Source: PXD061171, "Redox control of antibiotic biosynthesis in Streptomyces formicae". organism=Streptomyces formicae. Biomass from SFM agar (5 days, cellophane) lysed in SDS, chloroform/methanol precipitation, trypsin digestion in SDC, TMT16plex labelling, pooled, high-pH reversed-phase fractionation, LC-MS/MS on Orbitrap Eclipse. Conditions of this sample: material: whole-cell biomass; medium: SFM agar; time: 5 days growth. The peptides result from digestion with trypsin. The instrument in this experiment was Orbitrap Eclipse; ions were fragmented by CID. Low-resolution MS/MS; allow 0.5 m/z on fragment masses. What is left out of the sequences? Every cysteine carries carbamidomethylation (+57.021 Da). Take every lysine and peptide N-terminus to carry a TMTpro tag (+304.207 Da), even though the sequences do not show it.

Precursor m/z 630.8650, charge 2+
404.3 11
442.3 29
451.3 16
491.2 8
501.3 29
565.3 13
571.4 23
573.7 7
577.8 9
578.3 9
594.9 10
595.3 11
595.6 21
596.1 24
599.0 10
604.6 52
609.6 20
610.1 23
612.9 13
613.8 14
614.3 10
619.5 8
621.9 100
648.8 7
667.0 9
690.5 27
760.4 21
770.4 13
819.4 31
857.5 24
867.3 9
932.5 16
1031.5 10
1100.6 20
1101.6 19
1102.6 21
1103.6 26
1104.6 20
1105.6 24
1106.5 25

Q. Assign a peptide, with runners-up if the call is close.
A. VAQSELPGR
Conf.: 98%

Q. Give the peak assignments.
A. b1 404.3 | y4 442.3 | y5 571.4 | parent-H2O++ 621.9 | b4 690.5 | b5 819.4 | y8 857.5 | b6 932.5